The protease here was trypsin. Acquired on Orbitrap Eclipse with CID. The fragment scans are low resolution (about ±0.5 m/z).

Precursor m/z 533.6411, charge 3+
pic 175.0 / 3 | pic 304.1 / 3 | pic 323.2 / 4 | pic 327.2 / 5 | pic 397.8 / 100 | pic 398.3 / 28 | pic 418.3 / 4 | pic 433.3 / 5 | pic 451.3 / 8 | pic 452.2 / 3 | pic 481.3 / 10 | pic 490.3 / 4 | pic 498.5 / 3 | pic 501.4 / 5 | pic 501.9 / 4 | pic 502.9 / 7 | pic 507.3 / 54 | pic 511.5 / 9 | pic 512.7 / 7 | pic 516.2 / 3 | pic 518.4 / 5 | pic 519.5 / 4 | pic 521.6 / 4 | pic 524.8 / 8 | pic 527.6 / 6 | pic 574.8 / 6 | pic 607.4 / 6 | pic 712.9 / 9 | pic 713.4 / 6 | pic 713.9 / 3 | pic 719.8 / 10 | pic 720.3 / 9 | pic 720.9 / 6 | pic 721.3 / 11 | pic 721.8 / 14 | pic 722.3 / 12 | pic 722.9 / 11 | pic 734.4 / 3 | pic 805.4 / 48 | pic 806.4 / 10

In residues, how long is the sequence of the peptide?
Peptide length = 11 residues.

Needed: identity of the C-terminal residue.
That is arginine (R).

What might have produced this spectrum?
#1 (+304.21)-QWADVAPRPVR (prob. 0.99)

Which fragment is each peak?
| m/z | ion |
|---|---|
| 175.0 | y1 |
| 397.8 | y7^2 |
| 433.3 | b1 |
| 805.4 | b4 |
| 712.9 | b10^2 |
| 806.4 | b4 M+1 |

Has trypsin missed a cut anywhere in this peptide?
Missed sites: 0.

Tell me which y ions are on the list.
y1 and y7.

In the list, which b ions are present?
b1, b4 and b10.

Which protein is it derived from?
Type II toxin-antitoxin system VapB family antitoxin (J4032_35685, A0ABY3WTW7), residues 22 to 32; the same sequence is also encoded elsewhere (other genes: 1).